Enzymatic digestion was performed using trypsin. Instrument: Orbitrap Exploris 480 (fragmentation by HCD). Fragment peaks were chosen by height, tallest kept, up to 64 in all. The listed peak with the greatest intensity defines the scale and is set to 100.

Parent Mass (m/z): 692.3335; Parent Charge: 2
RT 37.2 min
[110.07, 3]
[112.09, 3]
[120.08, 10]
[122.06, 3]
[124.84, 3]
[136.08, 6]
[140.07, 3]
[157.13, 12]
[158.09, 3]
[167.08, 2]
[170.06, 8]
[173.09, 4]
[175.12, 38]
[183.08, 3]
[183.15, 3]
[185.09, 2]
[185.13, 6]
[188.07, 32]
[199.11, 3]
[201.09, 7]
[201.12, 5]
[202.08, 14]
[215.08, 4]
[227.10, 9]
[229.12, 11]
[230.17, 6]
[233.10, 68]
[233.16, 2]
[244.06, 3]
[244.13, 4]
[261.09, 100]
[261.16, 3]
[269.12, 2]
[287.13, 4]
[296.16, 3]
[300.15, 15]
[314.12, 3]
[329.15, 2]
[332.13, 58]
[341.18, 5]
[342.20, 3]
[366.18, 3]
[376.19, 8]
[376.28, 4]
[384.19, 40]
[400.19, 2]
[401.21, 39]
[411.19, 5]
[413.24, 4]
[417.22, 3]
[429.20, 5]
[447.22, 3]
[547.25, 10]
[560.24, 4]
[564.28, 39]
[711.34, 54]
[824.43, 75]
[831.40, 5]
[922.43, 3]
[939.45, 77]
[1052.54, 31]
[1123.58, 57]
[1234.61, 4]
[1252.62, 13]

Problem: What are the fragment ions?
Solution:
- imm. R-NH3, 112.09
- imm. F, 120.08
- imm. Y, 136.08
- int. AL-CO, 157.13
- y1-NH3, 158.09
- int. EA-CO, 173.09
- y1, 175.12
- int. EA-H2O, 183.08
- int. AL, 185.13
- int. PE-CO, 199.11
- int. EA, 201.09
- int. LD-CO, 201.12
- int. PE, 227.10
- int. LD, 229.12
- a2, 233.10
- int. LF-CO, 233.16
- b2, 261.09
- int. LF, 261.16
- y2-NH3, 287.13
- int. ALD, 300.15
- b3-H2O, 314.12
- b3, 332.13
- int. LDL, 342.20
- int. DLF, 376.19
- y3-NH3, 384.19
- y3, 401.21
- int. ALDL, 413.24
- int. EALD, 429.20
- y4-NH3, 547.25
- b5, 560.24
- y4, 564.28
- y5, 711.34
- y6, 824.43
- y7-NH3, 922.43
- y7, 939.45
- y8, 1052.54
- y9, 1123.58
- y10-H2O, 1234.61
- y10, 1252.62

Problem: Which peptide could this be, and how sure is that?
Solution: MEALDLFYPER
Confidence in the match: confident, 99%

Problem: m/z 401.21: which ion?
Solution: The annotation at m/z 401.21 is y3, which stands for the last 3 residues (PER), charge 1+.

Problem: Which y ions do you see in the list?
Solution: y1, y3, y4, y5, y6, y7, y8, y9 and y10.